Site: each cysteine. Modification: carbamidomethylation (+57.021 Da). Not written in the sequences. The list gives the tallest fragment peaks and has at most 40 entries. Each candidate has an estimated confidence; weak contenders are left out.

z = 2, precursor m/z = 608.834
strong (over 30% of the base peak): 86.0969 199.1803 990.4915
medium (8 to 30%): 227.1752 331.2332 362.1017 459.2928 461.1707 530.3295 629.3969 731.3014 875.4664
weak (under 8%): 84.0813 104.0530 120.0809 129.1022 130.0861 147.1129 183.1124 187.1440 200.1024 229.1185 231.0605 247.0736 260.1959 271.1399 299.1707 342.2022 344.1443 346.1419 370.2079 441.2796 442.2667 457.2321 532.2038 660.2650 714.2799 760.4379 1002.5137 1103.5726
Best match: LIDDMVAQALK [0.99]
Mods: none
Monoisotopic mass: 1215.6533 Da
Bonds covered: 10 of 10
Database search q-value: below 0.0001
From protein: Isocitrate dehydrogenase [NADP] (DPMN_020982, A0A9D4NM55)
Location: 287-297
Protein's organism: Dreissena polymorpha
Measured neutral mass: 1215.653 Da
Labelled peaks: 84.08 immonium K-NH3; 86.10 immonium L/I; 104.05 immonium M; 129.10 y1-H2O+; 130.09 y1-NH3+; 147.11 y1+; 199.18 a2+; 200.10 internal-AQ; 227.18 b2+; 229.12 internal-ID; 231.06 internal-DD; 247.07 internal-DM; 260.20 y2+; 271.14 internal-AQA; 299.17 internal-VAQ; 331.23 y3+; 342.20 b3+; 344.14 internal-IDD; 346.14 internal-DMV; 362.10 internal-DDM; 370.21 internal-VAQA; 441.28 y4-H2O+; 442.27 y4-NH3+; 457.23 b4+; 459.29 y4+; 461.17 internal-DDMV; 530.33 y5+; 629.40 y6+; 760.44 y7+; 875.47 y8+; 990.49 y9+; 1103.57 y10+

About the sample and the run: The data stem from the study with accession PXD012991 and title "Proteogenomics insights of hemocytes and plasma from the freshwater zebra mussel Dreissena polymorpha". Sampled organism(s): Dreissena polymorpha. enzyme=trypsin. Instrument for these spectra: Q Exactive.